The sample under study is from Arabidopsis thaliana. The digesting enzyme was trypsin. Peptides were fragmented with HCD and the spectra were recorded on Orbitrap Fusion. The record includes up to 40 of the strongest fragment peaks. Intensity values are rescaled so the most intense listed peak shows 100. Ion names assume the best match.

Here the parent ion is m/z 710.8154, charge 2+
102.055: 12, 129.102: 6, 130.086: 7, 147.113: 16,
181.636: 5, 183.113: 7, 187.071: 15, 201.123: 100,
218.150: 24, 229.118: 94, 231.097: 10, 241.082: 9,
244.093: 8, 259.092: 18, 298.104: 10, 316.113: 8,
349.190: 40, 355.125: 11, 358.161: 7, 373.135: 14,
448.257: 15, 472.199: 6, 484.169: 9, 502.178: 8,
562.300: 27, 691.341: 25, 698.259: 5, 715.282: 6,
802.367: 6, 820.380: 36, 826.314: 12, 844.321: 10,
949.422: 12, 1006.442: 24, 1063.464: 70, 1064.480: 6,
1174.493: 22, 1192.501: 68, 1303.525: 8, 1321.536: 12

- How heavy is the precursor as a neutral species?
  That works out to 1419.616 Da: (m/z − 1.00728) × 2.

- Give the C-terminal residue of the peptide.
  Lysine, K.

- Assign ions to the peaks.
  147.113 → y1
218.150 → y2
349.190 → y3
448.257 → y4
562.300 → y5
691.341 → y6
820.380 → y7
949.422 → y8
1006.442 → y9
1063.464 → y10
1192.501 → y11
1321.536 → y12
229.118 → b2
358.161 → b3
472.199 → b5
129.102 → y1-H2O
130.086 → y1-NH3
802.367 → y7-H2O
1174.493 → y11-H2O
1303.525 → y12-H2O
201.123 → a2
187.071 → internal EG
231.097 → internal EE-CO
241.082 → internal EE-H2O
244.093 → internal EN
259.092 → internal EE
298.104 → internal EEG-H2O
316.113 → internal EEG
355.125 → internal EEN-H2O
373.135 → internal EEN
502.178 → internal EEEN
102.055 → imm E

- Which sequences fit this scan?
  VEEGGEEENVMAK, probability 0.99

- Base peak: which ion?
  The ion a2 gives the peak at m/z 201.123; it corresponds to the first 2 residues (VE), charge 1+, minus CO.

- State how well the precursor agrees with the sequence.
  The calculated m/z is 710.8167, so the error is -1.8 ppm.

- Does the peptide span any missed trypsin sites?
  None were missed.